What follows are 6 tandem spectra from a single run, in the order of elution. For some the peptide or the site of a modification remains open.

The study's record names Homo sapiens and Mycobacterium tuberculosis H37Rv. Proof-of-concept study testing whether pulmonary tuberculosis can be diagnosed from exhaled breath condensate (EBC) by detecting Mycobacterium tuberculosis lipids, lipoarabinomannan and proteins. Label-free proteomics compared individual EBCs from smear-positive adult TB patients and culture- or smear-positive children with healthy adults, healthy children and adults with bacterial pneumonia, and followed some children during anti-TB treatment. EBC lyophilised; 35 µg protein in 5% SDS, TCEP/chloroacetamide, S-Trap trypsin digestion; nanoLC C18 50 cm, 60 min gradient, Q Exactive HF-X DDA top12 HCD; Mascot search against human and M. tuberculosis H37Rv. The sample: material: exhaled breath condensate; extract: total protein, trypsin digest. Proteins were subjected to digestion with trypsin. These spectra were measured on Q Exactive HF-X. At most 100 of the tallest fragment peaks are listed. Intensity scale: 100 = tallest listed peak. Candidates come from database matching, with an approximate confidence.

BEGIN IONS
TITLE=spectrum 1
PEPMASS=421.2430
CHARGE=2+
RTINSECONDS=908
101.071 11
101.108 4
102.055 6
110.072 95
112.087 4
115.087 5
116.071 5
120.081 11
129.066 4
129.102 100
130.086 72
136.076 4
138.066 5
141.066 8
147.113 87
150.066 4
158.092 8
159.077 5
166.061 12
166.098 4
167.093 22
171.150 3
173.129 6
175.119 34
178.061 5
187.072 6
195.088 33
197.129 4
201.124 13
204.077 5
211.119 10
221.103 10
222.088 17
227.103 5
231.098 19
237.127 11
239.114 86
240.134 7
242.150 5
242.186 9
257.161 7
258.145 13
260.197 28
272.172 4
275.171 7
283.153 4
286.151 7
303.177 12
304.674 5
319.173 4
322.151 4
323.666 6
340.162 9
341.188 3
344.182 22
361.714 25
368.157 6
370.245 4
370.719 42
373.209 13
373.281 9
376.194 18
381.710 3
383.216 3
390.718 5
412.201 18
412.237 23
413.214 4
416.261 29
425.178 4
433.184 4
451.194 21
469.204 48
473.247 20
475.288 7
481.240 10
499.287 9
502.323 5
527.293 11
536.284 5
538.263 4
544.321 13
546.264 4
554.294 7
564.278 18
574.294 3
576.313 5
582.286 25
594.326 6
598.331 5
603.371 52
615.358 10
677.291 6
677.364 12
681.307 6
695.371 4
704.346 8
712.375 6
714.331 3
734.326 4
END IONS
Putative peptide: THTEILK
Chance of being right: 0.99
Not ruled out: none in contention
Matched intensity: 60%
Organism: Bos taurus
Neutral mass: 840.471 Da
Cleavage: one end was not made by the enzyme
Peaks accounted for: imm(K) = 101.108 | imm(E) = 102.055 | imm(H) = 110.072 | y1-H2O = 129.102 | y1-NH3 = 130.086 | y1 = 147.113 | a2 = 211.119 | b2-H2O = 221.103 | internal-TE = 231.098 | b2 = 239.114 | y2-H2O = 242.186 | y2 = 260.197 | b3-H2O = 322.151 | b3 = 340.162 | internal-TEI = 344.182 | y6-H2O^2 = 361.714 | internal-HTE = 368.157 | y6^2 = 370.719 | y3 = 373.281 | precursor-H2O^2 = 412.237 | b4-H2O = 451.194 | b4 = 469.204 | internal-HTEI = 481.240 | y4 = 502.323 | a5 = 554.294 | b5-H2O = 564.278 | b5 = 582.286 | y5 = 603.371 | b6-H2O = 677.364 | b6 = 695.371

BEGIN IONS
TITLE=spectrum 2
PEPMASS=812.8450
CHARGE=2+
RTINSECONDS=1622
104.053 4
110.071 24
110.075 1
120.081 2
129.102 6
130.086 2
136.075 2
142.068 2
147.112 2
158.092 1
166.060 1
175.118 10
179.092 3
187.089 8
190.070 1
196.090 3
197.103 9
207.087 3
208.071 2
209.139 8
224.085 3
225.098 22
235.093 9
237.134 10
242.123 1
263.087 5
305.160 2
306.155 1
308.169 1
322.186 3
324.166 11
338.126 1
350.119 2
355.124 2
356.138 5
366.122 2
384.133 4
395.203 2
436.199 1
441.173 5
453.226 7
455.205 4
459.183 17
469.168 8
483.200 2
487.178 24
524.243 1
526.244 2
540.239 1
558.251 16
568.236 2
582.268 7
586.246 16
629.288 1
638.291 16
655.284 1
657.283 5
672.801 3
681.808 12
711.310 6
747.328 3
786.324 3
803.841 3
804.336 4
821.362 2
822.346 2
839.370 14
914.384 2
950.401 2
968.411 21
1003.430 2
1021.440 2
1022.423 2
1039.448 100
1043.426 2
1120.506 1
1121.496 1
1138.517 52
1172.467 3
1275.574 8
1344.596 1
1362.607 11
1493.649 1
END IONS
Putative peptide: MMSHVAEQEEMFR
Chance of being right: 0.99
Not ruled out: none in contention
Matched intensity: 90%
Organism: Bos taurus
Neutral mass: 1623.675 Da
Cleavage: one end was not made by the enzyme
Peaks accounted for: imm(M) = 104.053 | imm(H) = 110.071 | imm(F) = 120.081 | y1-NH3 = 158.092 | y1 = 175.118 | internal-SH-CO = 197.103 | internal-SH-H2O = 207.087 | internal-HV-CO = 209.139 | internal-SH = 225.098 | a2 = 235.093 | internal-HV = 237.134 | b2 = 263.087 | y2-NH3 = 305.160 | internal-SHV-H2O = 306.155 | internal-HVA = 308.169 | y2 = 322.186 | internal-SHV = 324.166 | internal-MSH-H2O = 338.126 | b3 = 350.119 | internal-MSH = 356.138 | internal-SHVA = 395.203 | y3-NH3 = 436.199 | y3 = 453.226 | internal-MSHV = 455.205 | a4 = 459.183 | b4-H2O = 469.168 | b4 = 487.178 | a5 = 558.251 | b5-H2O = 568.236 | y4 = 582.268 | b5 = 586.246 | y10-H2O^2 = 629.288 | y10^2 = 638.291 | b6 = 657.283 | y11-H2O^2 = 672.801 | y11^2 = 681.808 | y5 = 711.310 | y12^2 = 747.328 | b7 = 786.324 | precursor-H2O^2 = 803.841 | precursor-NH3^2 = 804.336 | y6-H2O = 821.362 | y6-NH3 = 822.346 | y6 = 839.370 | b8 = 914.384 | y7-H2O = 950.401 | y7 = 968.411 | y8-H2O = 1021.440 | y8-NH3 = 1022.423 | y8 = 1039.448 | b9 = 1043.426 | y9-H2O = 1120.506 | y9-NH3 = 1121.496 | y9 = 1138.517 | b10 = 1172.467 | y10 = 1275.574 | y11-H2O = 1344.596 | y11 = 1362.607 | y12 = 1493.649

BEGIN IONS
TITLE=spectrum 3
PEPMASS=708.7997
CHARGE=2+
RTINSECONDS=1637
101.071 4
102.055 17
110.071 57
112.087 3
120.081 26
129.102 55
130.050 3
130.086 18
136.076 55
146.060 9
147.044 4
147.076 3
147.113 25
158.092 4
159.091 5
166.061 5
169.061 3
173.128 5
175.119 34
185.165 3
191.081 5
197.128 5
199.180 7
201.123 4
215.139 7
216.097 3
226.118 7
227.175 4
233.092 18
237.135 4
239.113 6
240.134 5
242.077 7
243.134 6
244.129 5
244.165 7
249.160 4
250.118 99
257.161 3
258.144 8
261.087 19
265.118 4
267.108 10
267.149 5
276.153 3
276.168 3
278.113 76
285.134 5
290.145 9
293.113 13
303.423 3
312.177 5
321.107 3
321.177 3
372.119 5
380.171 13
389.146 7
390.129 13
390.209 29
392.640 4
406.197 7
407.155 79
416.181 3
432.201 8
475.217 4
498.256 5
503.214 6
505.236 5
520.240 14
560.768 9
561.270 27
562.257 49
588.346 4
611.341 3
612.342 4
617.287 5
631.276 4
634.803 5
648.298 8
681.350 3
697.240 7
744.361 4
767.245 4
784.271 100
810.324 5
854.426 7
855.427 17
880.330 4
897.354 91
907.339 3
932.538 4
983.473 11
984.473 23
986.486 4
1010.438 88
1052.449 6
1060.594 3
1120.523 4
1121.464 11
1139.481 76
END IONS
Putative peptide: NYELLC[Cysteinyl]GDNTR
Chance of being right: 0.90
Not ruled out: none in contention
Matched intensity: 62%
Organism: Bos taurus
Neutral mass: 1415.585 Da
Peaks accounted for: imm(E) = 102.055 | imm(R-NH3) = 112.087 | imm(Y) = 136.076 | y1-NH3 = 158.092 | y1 = 175.119 | internal-LL-CO = 199.180 | internal-EL-CO = 215.139 | internal-NT = 216.097 | internal-LL = 227.175 | internal-EL = 243.134 | a2 = 250.118 | b2-NH3 = 261.087 | internal-YE-CO = 265.118 | y2 = 276.168 | b2 = 278.113 | internal-YE = 293.113 | b3-H2O = 389.146 | b3-NH3 = 390.129 | y3 = 390.209 | y6^2 = 392.640 | internal-YEL = 406.197 | b3 = 407.155 | b4-NH3 = 503.214 | y4 = 505.236 | b4 = 520.240 | y5 = 562.257 | y6-NH3 = 767.245 | y6 = 784.271 | y7-NH3 = 880.330 | y7 = 897.354 | y8 = 1010.438 | y9-H2O = 1121.464 | y9 = 1139.481

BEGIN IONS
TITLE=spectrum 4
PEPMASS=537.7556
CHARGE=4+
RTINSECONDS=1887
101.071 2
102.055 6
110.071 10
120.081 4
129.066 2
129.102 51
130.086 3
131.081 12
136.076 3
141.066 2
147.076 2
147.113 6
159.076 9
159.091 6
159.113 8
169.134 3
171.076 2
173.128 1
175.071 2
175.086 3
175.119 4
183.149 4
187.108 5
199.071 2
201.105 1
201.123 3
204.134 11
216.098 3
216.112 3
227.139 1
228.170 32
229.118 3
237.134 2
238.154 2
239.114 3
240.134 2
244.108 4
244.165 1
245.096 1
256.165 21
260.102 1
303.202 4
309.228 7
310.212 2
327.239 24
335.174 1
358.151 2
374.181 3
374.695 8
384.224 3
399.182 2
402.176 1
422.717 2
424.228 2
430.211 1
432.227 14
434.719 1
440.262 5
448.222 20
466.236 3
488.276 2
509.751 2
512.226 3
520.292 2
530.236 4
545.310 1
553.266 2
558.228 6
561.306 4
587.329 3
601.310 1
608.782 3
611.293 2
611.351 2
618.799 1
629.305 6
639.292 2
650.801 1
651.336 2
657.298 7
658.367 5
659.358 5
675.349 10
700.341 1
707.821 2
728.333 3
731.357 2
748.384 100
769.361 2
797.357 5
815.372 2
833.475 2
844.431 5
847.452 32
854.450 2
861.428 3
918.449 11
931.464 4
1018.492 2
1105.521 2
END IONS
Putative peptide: HTFSGVAS[Formyl]VESSSGEAFHVGK
Chance of being right: 0.75
Not ruled out: HTFS[Formyl]GVASVESSSGEAFHVGK, probability 0.05
Neutral mass: 2146.993 Da
Peaks accounted for (first sequence): imm(E) = 102.055 | imm(H) = 110.071 | imm(F) = 120.081 | y1-H2O = 129.102 | y1-NH3 = 130.086 | y1 = 147.113 | y2-NH3 = 187.108 | y2 = 204.134 | b2 = 239.114 | y3 = 303.202 | b8-H2O^2 = 399.182 | y8^2 = 422.717 | y4 = 440.262 | y9^2 = 466.236 | y10^2 = 509.751 | b5-H2O = 512.226 | b5 = 530.236 | y11^2 = 553.266 | y5 = 587.329 | a6 = 601.310 | y12-H2O^2 = 608.782 | b6-H2O = 611.293 | b6 = 629.305 | y6 = 658.367 | b7 = 700.341 | b8-H2O = 797.357 | b8 = 815.372 | y8 = 844.431 | y9 = 931.464 | y10 = 1018.492 | y11 = 1105.521

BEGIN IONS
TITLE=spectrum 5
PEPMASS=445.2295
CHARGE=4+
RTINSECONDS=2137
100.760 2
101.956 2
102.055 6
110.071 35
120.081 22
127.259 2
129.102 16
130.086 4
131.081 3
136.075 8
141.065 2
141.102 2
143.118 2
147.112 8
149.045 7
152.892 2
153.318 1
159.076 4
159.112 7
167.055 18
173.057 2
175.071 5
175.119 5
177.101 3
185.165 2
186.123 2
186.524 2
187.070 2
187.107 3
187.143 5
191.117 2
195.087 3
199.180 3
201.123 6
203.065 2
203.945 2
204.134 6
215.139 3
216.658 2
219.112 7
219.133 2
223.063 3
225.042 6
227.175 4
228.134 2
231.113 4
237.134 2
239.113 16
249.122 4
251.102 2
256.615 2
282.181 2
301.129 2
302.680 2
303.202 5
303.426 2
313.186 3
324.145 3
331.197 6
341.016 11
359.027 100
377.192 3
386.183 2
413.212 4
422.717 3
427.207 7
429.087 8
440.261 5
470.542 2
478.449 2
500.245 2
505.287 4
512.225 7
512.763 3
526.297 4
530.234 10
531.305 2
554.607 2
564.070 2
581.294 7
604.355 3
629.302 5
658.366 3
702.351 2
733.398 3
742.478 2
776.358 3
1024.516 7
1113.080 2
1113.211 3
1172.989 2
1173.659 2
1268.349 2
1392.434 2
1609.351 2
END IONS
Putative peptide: VQFELHYQEVKW[Oxidation]R
Chance of being right: 0.75
Not ruled out: none in contention
Neutral mass: 1776.889 Da
Peaks accounted for: imm(E) = 102.055 | imm(H) = 110.071 | imm(F) = 120.081 | imm(Y) = 136.075 | y1 = 175.119 | b2 = 228.134 | y4^2 = 302.680 | y2 = 377.192 | y6-NH3^2 = 422.717 | y3 = 505.287 | y7^2 = 512.763 | y8^2 = 581.294 | y4 = 604.355 | y10^2 = 702.351 | y5 = 733.398 | y7 = 1024.516

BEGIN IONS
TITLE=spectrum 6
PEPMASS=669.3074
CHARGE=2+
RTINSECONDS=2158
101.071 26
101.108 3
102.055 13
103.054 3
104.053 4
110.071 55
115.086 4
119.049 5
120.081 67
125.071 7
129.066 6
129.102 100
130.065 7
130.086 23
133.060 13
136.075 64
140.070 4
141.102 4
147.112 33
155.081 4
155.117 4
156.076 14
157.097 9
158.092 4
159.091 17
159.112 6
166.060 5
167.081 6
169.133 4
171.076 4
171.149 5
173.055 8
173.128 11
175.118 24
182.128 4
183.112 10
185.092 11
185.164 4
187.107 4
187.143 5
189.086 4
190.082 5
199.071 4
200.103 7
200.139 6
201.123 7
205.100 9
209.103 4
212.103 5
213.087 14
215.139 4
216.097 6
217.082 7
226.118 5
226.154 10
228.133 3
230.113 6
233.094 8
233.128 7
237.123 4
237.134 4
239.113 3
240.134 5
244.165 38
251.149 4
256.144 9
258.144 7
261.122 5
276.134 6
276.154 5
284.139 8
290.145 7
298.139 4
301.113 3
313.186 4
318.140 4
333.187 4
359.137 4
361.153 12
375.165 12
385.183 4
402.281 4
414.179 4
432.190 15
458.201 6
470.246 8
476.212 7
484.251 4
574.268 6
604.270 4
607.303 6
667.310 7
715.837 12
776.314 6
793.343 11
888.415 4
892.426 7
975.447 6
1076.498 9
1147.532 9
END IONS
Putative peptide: TMQALPYNTQGN
Chance of being right: 0.85
Not ruled out: none in contention
Matched intensity: 19%
Organism: Bos taurus
Neutral mass: 1336.600 Da
Cleavage: one end was not made by the enzyme
Peaks accounted for: imm(Q) = 101.071 | imm(M) = 104.053 | y1 = 133.060 | imm(Y) = 136.075 | y2-NH3 = 173.055 | y2 = 190.082 | a2 = 205.100 | b2 = 233.094 | y3-NH3 = 301.113 | y3 = 318.140 | b3 = 361.153 | b4-H2O = 414.179 | b4 = 432.190 | y7-NH3 = 776.314 | y7 = 793.343 | y8-H2O = 888.415